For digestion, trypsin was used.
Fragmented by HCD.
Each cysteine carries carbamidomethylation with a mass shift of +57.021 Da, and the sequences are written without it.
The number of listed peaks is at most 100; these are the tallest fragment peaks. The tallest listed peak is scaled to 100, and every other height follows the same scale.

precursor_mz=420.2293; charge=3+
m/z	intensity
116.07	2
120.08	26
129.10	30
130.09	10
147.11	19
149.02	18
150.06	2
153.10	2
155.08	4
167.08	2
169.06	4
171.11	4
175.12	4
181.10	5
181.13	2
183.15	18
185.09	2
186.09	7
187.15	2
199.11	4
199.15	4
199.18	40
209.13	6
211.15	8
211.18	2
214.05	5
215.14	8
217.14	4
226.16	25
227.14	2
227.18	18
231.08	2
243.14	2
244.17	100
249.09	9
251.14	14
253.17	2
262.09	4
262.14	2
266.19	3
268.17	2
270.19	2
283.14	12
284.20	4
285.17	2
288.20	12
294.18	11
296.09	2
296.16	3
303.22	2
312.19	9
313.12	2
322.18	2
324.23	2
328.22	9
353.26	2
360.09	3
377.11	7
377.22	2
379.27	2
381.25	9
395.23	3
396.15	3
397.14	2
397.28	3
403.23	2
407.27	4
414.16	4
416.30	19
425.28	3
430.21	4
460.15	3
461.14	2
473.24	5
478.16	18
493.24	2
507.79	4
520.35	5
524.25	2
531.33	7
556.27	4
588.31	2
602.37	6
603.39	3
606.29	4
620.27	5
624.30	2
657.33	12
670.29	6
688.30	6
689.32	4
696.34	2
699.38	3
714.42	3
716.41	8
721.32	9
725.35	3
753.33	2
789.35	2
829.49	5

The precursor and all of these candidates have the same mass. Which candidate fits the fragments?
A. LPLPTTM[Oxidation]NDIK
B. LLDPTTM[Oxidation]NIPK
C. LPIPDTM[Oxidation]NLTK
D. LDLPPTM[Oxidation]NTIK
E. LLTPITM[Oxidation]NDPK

(E)

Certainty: very high, 99%
Annotated peaks: 147.11 (y1); 244.17 (y2); 473.24 (y4); 620.27 (y5); 721.32 (y6); 227.18 (b2); 328.22 (b3); 425.28 (b4); 129.10 (y1-H2O); 130.09 (y1-NH3); 226.16 (y2-H2O); 227.14 (y2-NH3); 657.33 (y6-CH4SO); 407.27 (b4-H2O); 520.35 (b5-H2O); 199.18 (a2); 397.28 (a4); 294.18 (int LTP-H2O); 312.19 (int LTP); 377.11 (int M[Oxidation]ND); 478.16 (int TM[Oxidation]ND); 688.30 (int PITM[Oxidation]ND)